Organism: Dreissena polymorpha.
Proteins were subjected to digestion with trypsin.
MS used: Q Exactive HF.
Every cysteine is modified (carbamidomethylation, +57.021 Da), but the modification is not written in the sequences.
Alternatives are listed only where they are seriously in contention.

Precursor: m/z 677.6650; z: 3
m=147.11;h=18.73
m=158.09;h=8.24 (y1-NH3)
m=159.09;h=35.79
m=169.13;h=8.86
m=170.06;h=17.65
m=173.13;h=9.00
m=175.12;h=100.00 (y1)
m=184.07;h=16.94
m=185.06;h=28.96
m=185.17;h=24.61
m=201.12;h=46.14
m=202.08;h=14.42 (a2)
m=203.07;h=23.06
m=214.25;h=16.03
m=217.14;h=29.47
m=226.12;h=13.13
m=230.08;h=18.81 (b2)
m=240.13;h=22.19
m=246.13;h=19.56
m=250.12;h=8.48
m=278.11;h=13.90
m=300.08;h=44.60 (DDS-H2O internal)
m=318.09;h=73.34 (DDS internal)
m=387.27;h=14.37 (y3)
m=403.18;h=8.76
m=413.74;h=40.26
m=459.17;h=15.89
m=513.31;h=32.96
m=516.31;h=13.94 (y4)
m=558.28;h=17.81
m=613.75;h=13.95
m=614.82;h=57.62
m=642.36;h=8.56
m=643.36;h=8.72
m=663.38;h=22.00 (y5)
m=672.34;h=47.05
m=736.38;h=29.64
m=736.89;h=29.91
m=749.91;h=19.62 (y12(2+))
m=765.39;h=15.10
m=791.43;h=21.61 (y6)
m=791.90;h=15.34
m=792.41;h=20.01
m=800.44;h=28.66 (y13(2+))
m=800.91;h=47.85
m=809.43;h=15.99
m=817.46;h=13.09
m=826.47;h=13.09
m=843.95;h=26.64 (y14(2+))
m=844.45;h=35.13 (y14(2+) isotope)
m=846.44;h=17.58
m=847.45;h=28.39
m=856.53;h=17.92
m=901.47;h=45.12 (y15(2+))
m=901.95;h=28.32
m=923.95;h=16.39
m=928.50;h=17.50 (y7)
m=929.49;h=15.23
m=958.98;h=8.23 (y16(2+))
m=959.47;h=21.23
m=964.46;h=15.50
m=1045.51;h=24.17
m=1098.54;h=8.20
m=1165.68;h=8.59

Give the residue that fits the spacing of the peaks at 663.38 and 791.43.
The interval measures 128.05 and matches glutamine (Q), residue mass 128.06.

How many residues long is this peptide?
Its length is 17 residues.

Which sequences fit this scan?
NDDSTATRLEHQFELVR (prob. 0.99)

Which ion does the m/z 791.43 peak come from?
m/z 791.43 is labelled y6, which refers to the last 6 residues (QFELVR), charge 1+.

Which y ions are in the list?
y1, y3, y4, y5, y6, y7, y12, y13, y14, y15 and y16.

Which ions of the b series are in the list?
b2.